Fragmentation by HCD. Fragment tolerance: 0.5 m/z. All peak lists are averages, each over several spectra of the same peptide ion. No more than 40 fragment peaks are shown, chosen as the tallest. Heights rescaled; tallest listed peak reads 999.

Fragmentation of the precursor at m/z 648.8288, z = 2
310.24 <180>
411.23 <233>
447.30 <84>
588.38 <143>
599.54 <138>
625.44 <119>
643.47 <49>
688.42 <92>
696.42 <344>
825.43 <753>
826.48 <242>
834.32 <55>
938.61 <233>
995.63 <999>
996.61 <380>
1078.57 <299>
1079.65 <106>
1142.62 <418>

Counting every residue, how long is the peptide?
It contains 12 residues.

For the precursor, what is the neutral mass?
1295.643 Da, where the mass equals 2 times (m/z − 1.00728).

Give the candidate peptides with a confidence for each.
* GPM[+15.9949]GLEALTTYK | 99%

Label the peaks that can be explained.
| m/z | ion |
|---|---|
| 310.24 | y2 |
| 411.23 | y3 |
| 625.44 | y5 |
| 696.42 | y6 |
| 825.43 | y7 |
| 938.61 | y8 |
| 995.63 | y9 |
| 1142.62 | y10 |
| 826.48 | y7 isotope |
| 996.61 | y9 isotope |

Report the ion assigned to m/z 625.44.
m/z 625.44 is due to y5, that is, the last 5 residues (LTTYK), charge 1+.